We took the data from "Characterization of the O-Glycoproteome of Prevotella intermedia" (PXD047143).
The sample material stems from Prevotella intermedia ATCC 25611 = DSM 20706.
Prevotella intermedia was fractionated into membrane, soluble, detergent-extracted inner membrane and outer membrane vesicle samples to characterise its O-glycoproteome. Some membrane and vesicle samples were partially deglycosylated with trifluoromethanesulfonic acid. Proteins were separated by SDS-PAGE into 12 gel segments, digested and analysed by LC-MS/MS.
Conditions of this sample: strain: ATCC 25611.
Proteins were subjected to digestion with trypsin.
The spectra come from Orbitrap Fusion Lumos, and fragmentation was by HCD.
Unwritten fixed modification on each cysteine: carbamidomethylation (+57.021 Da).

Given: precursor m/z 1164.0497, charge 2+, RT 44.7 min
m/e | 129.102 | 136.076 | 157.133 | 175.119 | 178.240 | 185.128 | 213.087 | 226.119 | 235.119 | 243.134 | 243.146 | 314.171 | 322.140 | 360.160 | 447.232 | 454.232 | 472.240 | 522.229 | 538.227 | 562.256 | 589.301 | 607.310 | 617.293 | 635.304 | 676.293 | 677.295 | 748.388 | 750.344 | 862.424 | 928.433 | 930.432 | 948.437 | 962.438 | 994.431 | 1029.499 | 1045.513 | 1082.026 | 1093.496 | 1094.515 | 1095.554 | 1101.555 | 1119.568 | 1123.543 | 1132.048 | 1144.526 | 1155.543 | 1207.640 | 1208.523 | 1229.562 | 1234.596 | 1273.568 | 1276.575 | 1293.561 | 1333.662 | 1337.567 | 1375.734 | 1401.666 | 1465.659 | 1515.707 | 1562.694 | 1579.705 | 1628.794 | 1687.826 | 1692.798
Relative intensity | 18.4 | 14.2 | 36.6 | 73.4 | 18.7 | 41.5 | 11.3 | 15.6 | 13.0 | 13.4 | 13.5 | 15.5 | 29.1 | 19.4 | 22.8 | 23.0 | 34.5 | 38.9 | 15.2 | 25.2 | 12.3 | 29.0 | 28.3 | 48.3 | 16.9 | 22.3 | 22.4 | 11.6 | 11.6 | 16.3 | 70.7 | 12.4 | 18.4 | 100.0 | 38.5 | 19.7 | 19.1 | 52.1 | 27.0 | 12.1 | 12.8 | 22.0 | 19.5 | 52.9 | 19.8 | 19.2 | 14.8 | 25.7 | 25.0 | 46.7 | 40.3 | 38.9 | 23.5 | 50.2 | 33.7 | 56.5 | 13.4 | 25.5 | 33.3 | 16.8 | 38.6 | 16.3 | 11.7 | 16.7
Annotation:
175.119 → y1
522.229 → y3
750.344 → y5
994.431 → y7
1093.496 → y8
1208.523 → y9
1337.567 → y10
1465.659 → y11
1579.705 → y12
1692.798 → y13
928.433 → y14^2
185.128 → b2
314.171 → b3
472.240 → b5
635.304 → b6
748.388 → b7
862.424 → b8
1119.568 → b10
1234.596 → b11
1333.662 → b12
930.432 → y7-CH4SO
1029.499 → y8-CH4SO
1144.526 → y9-CH4SO
1273.568 → y10-CH4SO
1401.666 → y11-CH4SO
1515.707 → y12-CH4SO
1628.794 → y13-CH4SO
454.232 → b5-H2O
617.293 → b6-H2O
1101.555 → b10-H2O
157.133 → a2
607.310 → a6
1132.048 → prec-CH4SO^2
1155.543 → prec-NH3^2
243.134 → LE internal
243.146 → NK internal
322.140 → TGY internal
136.076 → Imm-Y
ID: ALETGYINKEDVPM[Oxidation]LDEW[Dioxidation]R
Conf.: probable
Modifications: oxidation on M14 and dioxidation on W18; Molecular formula: C101H155N25O36S; Monoisotopic mass: 2326.0787 Da; Mass error: +2.6 ppm; Taxon: Prevotella intermedia; Order not fixed by the main ion series: A1-L2, T4-G5, P13-M14, L15-D16, E17-W18